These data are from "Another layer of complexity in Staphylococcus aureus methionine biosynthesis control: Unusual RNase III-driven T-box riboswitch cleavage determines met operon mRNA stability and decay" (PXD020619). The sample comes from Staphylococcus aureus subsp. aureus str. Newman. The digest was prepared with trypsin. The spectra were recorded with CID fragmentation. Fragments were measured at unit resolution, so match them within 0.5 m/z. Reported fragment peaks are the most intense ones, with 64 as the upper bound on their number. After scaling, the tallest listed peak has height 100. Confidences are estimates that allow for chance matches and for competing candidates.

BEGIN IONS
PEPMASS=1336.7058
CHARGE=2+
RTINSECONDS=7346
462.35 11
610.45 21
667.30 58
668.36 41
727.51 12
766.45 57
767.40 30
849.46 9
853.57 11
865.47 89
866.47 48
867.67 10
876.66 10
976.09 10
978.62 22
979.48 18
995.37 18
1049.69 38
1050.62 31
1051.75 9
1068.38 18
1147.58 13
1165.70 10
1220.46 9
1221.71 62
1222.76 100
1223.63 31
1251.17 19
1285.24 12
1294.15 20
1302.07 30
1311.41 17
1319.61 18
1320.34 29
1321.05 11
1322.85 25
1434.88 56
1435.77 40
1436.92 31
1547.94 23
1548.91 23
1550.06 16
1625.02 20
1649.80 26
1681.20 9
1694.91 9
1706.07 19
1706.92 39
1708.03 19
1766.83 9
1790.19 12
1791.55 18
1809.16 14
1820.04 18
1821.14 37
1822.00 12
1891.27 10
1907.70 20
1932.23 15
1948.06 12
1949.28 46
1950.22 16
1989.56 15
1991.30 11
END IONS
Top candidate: GPSASLLVQNGTLNVGDAIVVGNTYGR - 98%
Mods: none
Theoretical neutral mass: 2671.3929 Da
Precursor mass error: +1.5 ppm
Explained intensity: 44%
Cleavages seen: 12 of 26
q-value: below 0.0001
Protein: Translation initiation factor IF-2 (infB, A6QGG8)
Location: 397-423
Organism: Staphylococcus aureus
Peak identities:
610.45 → y5
667.30 → y6
766.45 → y7
865.47 → y8
978.62 → y9
1049.69 → y10
1221.71 → y12
1434.88 → y14
1547.94 → y15
1706.07 → y17
1820.04 → y18
1948.06 → y19
853.57 → b9
1694.91 → b18
1147.58 → y11-NH3
767.40 → y7 13C
866.47 → y8 13C
979.48 → y9 13C
1050.62 → y10 13C
1435.77 → y14 13C
1548.91 → y15 13C